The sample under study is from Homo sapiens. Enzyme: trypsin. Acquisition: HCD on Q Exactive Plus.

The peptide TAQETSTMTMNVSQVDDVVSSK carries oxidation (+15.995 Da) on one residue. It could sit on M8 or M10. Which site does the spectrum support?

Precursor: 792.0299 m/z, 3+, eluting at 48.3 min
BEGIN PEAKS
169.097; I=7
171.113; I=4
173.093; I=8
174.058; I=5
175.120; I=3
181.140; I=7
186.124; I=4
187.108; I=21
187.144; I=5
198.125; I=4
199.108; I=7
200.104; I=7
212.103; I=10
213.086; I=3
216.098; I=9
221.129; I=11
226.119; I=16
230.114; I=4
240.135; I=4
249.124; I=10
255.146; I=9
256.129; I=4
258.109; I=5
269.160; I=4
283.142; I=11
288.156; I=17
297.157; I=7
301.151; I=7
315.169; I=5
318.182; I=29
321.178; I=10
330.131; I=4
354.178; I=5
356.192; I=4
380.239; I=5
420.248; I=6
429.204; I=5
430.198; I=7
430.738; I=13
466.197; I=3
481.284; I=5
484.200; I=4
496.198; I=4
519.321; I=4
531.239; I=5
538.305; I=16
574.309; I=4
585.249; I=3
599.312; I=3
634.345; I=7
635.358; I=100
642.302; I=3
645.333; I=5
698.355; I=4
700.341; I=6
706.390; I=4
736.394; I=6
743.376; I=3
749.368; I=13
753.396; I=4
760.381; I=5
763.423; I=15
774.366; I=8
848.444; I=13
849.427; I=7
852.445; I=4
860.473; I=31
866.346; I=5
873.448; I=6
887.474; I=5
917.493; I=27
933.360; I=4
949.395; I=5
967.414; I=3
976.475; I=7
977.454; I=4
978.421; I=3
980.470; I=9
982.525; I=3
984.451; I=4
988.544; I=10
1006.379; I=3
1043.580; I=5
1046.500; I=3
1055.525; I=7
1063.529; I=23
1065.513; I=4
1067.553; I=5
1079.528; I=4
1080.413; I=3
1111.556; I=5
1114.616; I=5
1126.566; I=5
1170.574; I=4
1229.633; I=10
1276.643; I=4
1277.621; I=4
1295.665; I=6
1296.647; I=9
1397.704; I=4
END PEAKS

What is seen for b8 at 866.346 and b9 at 967.414 fits M8 and does not fit M10. The modified residue is M8: TAQETSTM[Oxidation]TMNVSQVDDVVSSK.

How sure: firm
Marked peaks: 1063.529 [y10], 749.368 [y7], 848.444 [y8], 283.142 [b3-18], 321.178 [y3], 173.093 [b2], 301.151 [b3], 430.198 [b4], 634.345 [y6], 420.248 [y4], 949.395 [b9-18], 531.239 [b5], 866.346 [b8], 1276.643 [y12], 519.321 [y5], 1046.500 [y10-17], 967.414 [b9]